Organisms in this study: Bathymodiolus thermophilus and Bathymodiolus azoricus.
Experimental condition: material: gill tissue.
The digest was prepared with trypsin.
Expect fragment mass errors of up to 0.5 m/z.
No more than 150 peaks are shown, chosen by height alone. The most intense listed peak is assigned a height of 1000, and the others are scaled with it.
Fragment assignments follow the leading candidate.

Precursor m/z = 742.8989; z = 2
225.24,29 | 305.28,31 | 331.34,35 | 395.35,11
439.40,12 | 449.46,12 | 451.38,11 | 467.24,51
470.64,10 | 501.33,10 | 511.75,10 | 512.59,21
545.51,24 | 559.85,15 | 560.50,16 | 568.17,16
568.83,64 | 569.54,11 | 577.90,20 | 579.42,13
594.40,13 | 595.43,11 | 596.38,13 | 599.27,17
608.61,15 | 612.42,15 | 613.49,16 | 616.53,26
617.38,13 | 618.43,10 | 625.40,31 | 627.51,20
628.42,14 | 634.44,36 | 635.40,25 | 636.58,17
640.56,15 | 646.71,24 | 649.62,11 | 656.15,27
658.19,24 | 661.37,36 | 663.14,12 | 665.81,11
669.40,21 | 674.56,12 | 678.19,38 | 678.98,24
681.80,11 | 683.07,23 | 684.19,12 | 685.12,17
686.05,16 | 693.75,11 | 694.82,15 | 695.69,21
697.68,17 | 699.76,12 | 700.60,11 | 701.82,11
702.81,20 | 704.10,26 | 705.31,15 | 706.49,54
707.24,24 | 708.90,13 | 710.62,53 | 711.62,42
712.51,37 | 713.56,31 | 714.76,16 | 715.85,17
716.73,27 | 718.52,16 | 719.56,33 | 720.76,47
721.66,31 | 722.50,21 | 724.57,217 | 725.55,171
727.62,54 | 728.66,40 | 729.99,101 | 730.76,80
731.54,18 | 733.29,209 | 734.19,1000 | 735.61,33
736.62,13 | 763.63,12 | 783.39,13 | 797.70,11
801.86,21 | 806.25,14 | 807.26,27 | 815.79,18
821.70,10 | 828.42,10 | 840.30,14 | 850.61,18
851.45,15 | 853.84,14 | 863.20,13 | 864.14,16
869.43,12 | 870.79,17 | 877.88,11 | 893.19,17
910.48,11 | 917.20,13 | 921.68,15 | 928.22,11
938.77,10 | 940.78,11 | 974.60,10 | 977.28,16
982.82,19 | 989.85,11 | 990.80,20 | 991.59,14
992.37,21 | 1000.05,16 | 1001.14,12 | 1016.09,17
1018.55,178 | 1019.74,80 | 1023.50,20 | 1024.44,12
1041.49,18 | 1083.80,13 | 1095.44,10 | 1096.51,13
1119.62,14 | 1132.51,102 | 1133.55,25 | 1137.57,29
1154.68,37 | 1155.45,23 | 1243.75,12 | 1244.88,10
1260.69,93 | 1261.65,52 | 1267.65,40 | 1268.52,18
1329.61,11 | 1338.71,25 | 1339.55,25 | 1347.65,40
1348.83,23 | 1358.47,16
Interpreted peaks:
- 734.19: p-H2O++
- 1018.55: y10
- 1132.51: y11
- 1260.69: y12
- 1019.74: y10 iso1
- 1261.65: y12 iso1
- 467.24: b4
- 1347.65: y13
- 1267.65: b12
- 1154.68: b11
- 331.34: y3
- 225.24: b2
- 1137.57: b11-NH3
- 616.53: y6
- 1339.55: b13 iso1
- 1133.55: y11 iso1
- 1338.71: b13
- 545.51: y5
- 1348.83: y13 iso1
- 1268.52: b12 iso1
- 617.38: y6 iso1
Top hit: HSQNPASFATILAK [near certain]
PTMs: none
Theoretical neutral mass: 1483.7783 Da
Precursor error: +3.3 ppm
Bonds covered: 9 of 13
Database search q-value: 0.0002
Observed mass: 1483.783 Da